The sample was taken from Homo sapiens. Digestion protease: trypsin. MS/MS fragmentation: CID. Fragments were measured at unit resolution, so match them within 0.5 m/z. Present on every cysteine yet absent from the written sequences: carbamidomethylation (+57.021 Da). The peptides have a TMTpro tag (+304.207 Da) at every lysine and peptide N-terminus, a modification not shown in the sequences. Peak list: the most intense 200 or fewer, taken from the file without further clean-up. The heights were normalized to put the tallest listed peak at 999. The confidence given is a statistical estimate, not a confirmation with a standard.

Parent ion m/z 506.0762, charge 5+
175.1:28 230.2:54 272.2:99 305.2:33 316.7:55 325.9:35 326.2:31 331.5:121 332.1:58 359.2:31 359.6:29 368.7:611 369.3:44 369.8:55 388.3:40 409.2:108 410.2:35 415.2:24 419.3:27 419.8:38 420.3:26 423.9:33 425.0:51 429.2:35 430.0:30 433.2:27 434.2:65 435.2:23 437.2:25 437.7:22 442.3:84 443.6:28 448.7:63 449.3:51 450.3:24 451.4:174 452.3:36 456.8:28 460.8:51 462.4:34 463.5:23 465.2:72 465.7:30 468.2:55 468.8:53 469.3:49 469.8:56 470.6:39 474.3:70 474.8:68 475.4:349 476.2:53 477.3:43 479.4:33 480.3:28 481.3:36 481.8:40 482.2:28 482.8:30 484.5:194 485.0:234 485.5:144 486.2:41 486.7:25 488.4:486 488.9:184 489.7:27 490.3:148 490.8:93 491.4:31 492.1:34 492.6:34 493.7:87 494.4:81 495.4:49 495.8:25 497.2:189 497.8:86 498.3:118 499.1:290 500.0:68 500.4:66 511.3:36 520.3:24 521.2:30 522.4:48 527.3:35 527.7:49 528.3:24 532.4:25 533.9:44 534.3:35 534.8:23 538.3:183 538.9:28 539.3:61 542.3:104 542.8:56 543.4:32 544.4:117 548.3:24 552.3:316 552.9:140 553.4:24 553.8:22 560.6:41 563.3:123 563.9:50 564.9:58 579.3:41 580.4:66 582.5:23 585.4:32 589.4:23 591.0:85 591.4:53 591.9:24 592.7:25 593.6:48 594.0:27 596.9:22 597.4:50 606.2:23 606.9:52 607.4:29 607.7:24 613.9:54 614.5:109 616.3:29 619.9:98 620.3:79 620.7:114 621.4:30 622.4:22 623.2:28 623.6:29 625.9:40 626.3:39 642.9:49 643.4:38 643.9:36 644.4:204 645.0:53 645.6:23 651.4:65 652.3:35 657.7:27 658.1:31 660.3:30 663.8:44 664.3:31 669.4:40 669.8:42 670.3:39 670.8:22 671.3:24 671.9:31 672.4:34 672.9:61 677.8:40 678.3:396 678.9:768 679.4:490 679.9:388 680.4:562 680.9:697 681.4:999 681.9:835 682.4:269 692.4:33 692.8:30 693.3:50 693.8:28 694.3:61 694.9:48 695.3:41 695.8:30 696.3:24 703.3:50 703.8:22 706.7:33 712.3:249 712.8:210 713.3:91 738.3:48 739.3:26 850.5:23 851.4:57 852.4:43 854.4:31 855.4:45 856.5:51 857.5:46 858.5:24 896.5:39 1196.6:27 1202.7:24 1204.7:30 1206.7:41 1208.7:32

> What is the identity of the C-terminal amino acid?
Arginine, written R.

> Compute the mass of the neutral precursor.
Multiplying (m/z − 1.00728) by 5 gives a neutral mass of 2525.345 Da.

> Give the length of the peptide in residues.
17 residues in total.

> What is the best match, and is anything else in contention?
KTHQPSDEVGTSIEHPR, near certain, 99%

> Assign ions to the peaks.
y1 = 175.1 | y2 = 272.2 | y3 = 409.2 | y4 = 538.3 | y5 = 651.4 | y8 = 896.5 | y11 2+ = 620.7 | y13 2+ = 712.3 | y13 3+ = 475.4 | b3 2+ = 488.4 | b4 2+ = 552.3 | b6 2+ = 644.4 | b9 3+ = 544.4 | y3 13C = 410.2 | y5 13C = 652.3